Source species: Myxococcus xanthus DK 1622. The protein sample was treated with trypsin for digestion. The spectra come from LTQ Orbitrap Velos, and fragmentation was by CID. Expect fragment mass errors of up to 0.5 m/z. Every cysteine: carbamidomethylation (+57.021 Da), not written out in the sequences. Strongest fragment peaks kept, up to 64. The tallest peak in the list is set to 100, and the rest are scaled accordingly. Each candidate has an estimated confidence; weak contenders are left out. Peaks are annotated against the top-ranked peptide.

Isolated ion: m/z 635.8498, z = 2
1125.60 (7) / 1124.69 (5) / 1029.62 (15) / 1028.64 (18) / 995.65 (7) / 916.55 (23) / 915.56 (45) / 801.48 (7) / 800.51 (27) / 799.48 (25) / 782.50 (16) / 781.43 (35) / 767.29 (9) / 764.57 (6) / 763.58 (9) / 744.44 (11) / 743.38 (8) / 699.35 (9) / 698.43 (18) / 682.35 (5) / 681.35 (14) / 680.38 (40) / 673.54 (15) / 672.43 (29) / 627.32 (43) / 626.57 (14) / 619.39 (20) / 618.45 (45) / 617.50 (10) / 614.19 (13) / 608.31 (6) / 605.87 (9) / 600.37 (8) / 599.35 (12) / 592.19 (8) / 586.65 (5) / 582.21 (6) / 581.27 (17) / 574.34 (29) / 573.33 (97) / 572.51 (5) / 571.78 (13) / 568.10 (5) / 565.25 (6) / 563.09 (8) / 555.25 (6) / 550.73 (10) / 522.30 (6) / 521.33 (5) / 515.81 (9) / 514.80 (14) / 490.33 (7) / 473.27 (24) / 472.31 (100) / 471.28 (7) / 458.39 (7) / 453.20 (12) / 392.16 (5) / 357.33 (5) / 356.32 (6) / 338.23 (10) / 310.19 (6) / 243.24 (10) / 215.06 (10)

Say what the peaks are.
472.31 y4; 573.33 y5 +T; 672.43 y6 +V; 800.51 y7 +Q; 915.56 y8 +D; 458.39 y8++; 1028.64 y9 +I; 514.80 y9++; 243.24 b2 +EL; 356.32 b3 +I; 471.28 b4 +D; 599.35 b5 +Q; 698.43 b6 +V; 799.48 b7 +T; 995.65 b9 +PV; 338.23 b3-H2O; 453.20 b4-H2O; 581.27 b5-H2O; 680.38 b6-H2O; 781.43 b7-H2O; 215.06 a2; 627.32 prec-H2O++; 473.27 y4 M+1; 574.34 y5 M+1; 582.21 b5-H2O M+1; 673.54 y6 M+1; 681.35 b6-H2O M+1; 699.35 b6 M+1; 801.48 y7 M+1; 916.55 y8 M+1

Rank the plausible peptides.
ELIDQVTPVEK
Estimated probability: 0.99

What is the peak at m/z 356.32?
m/z 356.32 corresponds to b3, i.e. the first 3 residues (ELI), charge 1+.

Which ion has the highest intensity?
Ion: y4. m/z: 472.31. Corresponds to the last 4 residues (PVEK), charge 1+.